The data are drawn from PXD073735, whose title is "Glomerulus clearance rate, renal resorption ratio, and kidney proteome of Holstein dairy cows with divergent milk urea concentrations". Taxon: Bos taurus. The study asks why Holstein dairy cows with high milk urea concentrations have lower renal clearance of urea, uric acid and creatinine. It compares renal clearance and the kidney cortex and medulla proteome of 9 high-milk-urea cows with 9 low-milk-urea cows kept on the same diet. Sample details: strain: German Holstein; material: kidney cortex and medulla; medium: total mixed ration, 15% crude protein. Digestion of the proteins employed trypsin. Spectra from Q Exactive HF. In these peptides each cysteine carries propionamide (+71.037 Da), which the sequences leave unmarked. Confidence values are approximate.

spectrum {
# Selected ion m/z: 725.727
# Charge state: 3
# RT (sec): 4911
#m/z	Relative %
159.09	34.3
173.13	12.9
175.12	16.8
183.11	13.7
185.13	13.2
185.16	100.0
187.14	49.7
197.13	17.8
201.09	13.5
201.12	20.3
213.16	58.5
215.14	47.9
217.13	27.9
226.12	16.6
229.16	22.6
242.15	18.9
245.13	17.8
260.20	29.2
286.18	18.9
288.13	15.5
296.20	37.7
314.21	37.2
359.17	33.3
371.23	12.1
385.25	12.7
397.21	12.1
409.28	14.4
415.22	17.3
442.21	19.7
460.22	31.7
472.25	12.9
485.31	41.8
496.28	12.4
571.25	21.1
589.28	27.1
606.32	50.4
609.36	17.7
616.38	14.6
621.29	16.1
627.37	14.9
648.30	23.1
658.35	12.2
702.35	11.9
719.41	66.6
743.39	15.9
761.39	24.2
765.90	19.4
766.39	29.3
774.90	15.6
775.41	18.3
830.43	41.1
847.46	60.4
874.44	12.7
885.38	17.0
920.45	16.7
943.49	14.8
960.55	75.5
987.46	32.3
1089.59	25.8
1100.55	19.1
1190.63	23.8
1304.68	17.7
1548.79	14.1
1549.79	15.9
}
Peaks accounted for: 185.16 -> a2, 960.55 -> y7, 719.41 -> y5, 847.46 -> y6, 213.16 -> b2, 606.32 -> y4, 187.14 -> TI-CO internal, 215.14 -> TI internal, 830.43 -> y6-NH3, 296.20 -> b3-H2O, 314.21 -> b3, 159.09 -> Imm-W, 359.17 -> PFN internal, 460.22 -> QLW(+31.99) internal, 766.39 -> y12-NH3(2+), 260.20 -> y2, 217.13 -> PF-CO internal, 1089.59 -> y8, 1190.63 -> y9, 201.12 -> VT internal, 765.90 -> y12-H2O(2+), 242.15 -> LQ internal, 286.18 -> TIA internal, 775.41 -> y12(2+) isotope, 245.13 -> PF internal, 197.13 -> TI-H2O internal, 609.36 -> b6-H2O, 1304.68 -> y10, 415.22 -> TIAE internal, 1549.79 -> y12 isotope, 774.90 -> y12(2+), 627.37 -> b6, 409.28 -> b4-H2O, 1548.79 -> y12, 183.11 -> VT-H2O internal, 201.09 -> AE internal, 185.13 -> IA internal, 173.13 -> VT-CO internal, 385.25 -> VTIA internal, 371.23 -> y3-NH3
Candidate peptides:
1. IVTIAEPFNTELQLW(+31.99)QIK - 90%
Modifications: dioxidation on W15
Molecular formula: C101H159N23O30
Backbone bonds with an ion: 11 of 17
Protein match: Glutamyl aminopeptidase (ENPEP, Q32LQ0)
Protein positions: 893-910
Taxon: Bos taurus